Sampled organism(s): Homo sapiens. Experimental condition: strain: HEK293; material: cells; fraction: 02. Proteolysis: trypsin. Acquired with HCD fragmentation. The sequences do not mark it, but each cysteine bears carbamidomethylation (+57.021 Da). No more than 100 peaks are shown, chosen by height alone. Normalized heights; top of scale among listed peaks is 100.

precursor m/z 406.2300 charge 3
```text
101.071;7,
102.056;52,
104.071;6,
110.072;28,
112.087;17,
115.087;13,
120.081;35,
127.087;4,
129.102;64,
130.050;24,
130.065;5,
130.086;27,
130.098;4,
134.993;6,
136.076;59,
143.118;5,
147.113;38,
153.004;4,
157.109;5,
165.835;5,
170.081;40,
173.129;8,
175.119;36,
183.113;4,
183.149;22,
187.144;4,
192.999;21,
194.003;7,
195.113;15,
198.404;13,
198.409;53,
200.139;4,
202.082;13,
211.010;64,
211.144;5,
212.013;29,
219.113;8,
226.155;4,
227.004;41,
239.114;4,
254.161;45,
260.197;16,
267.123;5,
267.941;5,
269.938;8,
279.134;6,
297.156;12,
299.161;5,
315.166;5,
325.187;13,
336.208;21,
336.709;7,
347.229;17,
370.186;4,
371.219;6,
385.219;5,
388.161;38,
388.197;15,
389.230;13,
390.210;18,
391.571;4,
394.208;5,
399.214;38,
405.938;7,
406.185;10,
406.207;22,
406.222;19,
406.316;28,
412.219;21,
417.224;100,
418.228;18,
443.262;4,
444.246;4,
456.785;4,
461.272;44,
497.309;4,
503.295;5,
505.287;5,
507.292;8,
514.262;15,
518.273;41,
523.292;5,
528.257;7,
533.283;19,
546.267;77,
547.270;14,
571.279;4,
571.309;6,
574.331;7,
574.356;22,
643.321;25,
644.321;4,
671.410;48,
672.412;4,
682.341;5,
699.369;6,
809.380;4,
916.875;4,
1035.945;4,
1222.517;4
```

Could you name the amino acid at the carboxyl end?
Lysine (K)

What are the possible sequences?
RPYEPINSIK
ID confidence: almost certain, 99%
Alternative assignments: none close

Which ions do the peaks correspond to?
{"417.224": "b3", "546.267": "b4", "129.102": "y1-H2O", "136.076": "Imm-Y", "102.056": "Imm-E", "671.410": "y6", "254.161": "b2", "461.272": "y4", "518.273": "a4", "399.214": "b3-H2O", "147.113": "y1", "130.086": "y1-NH3", "643.321": "b5", "574.356": "y5", "412.219": "internal-PINS", "336.208": "y6++", "418.228": "b3 isotope", "347.229": "y3", "112.087": "Imm-R-NH3", "260.197": "y2", "547.270": "b4 isotope", "389.230": "a3", "325.187": "internal-PIN", "297.156": "internal-INS-H2O", "528.257": "b4-H2O", "336.709": "y6++ isotope", "315.166": "internal-INS", "443.262": "y4-H2O", "644.321": "b5 isotope", "672.412": "y6 isotope", "444.246": "y4-NH3"}

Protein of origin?
General transcription factor 3C polypeptide 2 (GTF3C2, Q8WUA4), residues 645 to 654.

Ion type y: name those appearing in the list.
y1, y2, y3, y4, y5 and y6.

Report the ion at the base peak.
Peak m/z 417.224 -> b3: the first 3 residues (RPY), charge 1+.